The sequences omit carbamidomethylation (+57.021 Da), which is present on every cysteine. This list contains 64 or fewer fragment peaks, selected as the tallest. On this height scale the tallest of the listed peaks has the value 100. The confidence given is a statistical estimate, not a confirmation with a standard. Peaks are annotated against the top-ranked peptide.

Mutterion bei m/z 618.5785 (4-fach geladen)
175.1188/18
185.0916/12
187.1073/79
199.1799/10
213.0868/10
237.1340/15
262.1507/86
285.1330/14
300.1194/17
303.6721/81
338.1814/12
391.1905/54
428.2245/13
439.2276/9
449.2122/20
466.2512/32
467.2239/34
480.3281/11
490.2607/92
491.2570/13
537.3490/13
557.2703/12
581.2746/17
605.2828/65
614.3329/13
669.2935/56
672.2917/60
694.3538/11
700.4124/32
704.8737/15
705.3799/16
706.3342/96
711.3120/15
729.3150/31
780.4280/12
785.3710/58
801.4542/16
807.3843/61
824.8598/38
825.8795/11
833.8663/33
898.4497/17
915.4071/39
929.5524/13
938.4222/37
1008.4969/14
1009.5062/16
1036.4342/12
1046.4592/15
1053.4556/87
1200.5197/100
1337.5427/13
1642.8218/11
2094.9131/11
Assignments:
y4: 428.2245
y5 +E: 557.2703
y6 +D: 672.2917
y7 +I: 785.3710
y8 +I: 898.4497
b4: 480.3281
b5 +G: 537.3490
b6 +Y: 700.4124
b7 +T: 801.4542
b8 +K: 929.5524
b3-H2O^2: 175.1188
b13-H2O^2: 704.8737
b13-NH3^2: 705.3799
Potential peptides:
  RLPIGYTKPDSPTFIIDESGHK, 0.90
Formula: C112H175N29O34
Monoisotopic mass: 2470.2856 Da
Explained intensity: 17%
Backbone bonds with an ion: 10 of 21
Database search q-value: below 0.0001
From protein: D-alanine--D-alanyl carrier protein ligase (dltA, Q53526)
Position in protein: 324-345
Observed mass: 2470.285 Da

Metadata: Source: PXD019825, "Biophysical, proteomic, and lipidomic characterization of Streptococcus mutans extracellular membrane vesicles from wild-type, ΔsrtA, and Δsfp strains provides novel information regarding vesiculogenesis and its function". The sample is from Streptococcus mutans serotype C. Recorded for this sample: material: cytoplasmic membrane; medium: Terleckyj defined medium; genotype: wild type. Digestion was done with trypsin. The instrument was Q Exactive HF.